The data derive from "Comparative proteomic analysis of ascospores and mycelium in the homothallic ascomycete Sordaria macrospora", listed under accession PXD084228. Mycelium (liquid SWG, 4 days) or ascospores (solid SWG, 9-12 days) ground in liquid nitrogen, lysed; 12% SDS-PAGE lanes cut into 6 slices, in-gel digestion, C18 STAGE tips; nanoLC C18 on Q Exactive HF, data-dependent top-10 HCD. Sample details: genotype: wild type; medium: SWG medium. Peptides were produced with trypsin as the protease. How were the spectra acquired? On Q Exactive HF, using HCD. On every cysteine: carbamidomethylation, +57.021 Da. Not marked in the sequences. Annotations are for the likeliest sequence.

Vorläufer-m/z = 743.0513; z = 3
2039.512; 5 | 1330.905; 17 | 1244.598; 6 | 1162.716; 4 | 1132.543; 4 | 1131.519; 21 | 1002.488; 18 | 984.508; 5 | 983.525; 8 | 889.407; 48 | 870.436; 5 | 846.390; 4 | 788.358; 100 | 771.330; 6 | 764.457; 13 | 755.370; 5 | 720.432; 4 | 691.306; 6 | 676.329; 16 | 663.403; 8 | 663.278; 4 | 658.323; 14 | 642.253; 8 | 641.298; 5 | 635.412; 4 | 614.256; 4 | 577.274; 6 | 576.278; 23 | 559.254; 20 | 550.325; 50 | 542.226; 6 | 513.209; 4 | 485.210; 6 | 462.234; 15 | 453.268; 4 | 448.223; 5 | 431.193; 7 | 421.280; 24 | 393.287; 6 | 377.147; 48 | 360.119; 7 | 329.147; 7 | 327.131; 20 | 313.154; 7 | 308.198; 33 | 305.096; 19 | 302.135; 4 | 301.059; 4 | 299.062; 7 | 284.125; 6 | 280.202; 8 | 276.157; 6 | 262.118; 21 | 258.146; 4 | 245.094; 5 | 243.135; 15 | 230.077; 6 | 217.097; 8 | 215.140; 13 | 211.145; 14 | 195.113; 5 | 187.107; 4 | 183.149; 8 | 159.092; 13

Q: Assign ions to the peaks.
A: 276.157: y2 | 462.234: y3 | 576.278: y4 | 691.306: y5 | 788.358: y6 | 889.407: y7 | 1002.488: y8 | 1131.519: y9 | 262.118: b2 | 377.147: b3 | 676.329: b6 | 870.436: b8 | 983.525: b9 | 258.146: y2-H2O | 559.254: y4-NH3 | 771.330: y6-NH3 | 245.094: b2-NH3 | 360.119: b3-NH3 | 658.323: b6-H2O | 755.370: b7-H2O | 183.149: int IP-CO | 187.107: int VS | 195.113: int PP | 211.145: int IP | 215.140: int LT | 230.077: int ND | 243.135: int IE | 284.125: int DVS-H2O | 302.135: int DVS | 308.198: int IPP | 327.131: int PDN | 329.147: int NDV | 421.280: int IPPL | 453.268: int PLIE | 513.209: int PDNW | 550.325: int PPLIE | 642.253: int PDNWE | 663.403: int PPLIEL | 159.092: W immonium

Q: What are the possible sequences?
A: FNDVSIPPLIELTPDNWEK
Reliability: 99%

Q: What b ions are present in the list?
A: b2, b3, b6, b8 and b9.